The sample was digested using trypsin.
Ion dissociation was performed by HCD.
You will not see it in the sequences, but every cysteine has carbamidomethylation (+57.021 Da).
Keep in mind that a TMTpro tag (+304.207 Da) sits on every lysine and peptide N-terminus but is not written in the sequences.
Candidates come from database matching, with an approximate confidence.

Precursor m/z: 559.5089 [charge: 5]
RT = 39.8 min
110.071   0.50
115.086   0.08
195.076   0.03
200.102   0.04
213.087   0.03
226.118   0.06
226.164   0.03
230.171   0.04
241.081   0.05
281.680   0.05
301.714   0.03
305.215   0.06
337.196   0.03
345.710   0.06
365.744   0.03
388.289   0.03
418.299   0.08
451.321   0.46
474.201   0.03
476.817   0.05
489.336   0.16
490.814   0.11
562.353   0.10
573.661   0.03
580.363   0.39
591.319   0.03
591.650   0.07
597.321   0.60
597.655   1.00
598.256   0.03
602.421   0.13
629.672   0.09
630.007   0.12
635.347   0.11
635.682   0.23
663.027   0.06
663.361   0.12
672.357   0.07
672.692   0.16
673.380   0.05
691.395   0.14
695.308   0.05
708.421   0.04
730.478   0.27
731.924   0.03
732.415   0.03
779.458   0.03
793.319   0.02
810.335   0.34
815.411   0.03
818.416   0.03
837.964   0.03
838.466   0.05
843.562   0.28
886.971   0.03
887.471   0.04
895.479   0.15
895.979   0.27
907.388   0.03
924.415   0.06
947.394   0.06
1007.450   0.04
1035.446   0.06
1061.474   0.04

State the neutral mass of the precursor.
2792.508 Da, found by subtracting 1.00728 from the m/z and multiplying the difference by 5.

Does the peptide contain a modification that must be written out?
None.

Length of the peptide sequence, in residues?
The peptide has 19 residues.

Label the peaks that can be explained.
y1 +K (451.321) | y1(2+) (226.164) | y2 +E (580.363) | y3 +Q (708.421) | y4 +A (779.458) | b1 +L (418.299) | b2 +A (489.336) | b3 +L (602.421) | b4 +Q (730.478) | b5 +L (843.562) | b6(2+) +H (490.814) | b10(2+) (731.924) | b12(2+) +PD (837.964) | b13(2+) +D (895.479) | b13(3+) (597.321) | b14(3+) +P (629.672) | b15(3+) +Q (672.357) | y2-18 (562.353) | y2-18(2+) (281.680) | y3-17 (691.395) | y3-18(2+) (345.710) | b13-17(2+) (886.971) | QA internal (200.102) | PD internal (213.087) | PQ internal (226.118) | PDRNPD internal (695.308) | immonium H (110.071) | intact tag (305.215) | b13(3+)+i (597.655) | b14(3+)+i (630.007) | b15(3+)+i (672.692) | b12(2+)+i (838.466) | b13-17(2+)+i (887.471) | b13(2+)+i (895.979)

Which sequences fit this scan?
LALQLHPDRNPDDPQAQEK [0.99]

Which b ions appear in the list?
b1, b2, b3, b4, b5, b6, b10, b12, b13, b14 and b15.

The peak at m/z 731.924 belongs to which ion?
Peak at m/z 731.924, assigned b10(2+): the first 10 residues (LALQLHPDRN), charge 2+.

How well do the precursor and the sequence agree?
Calculated m/z: 559.5086; error: +0.5 ppm.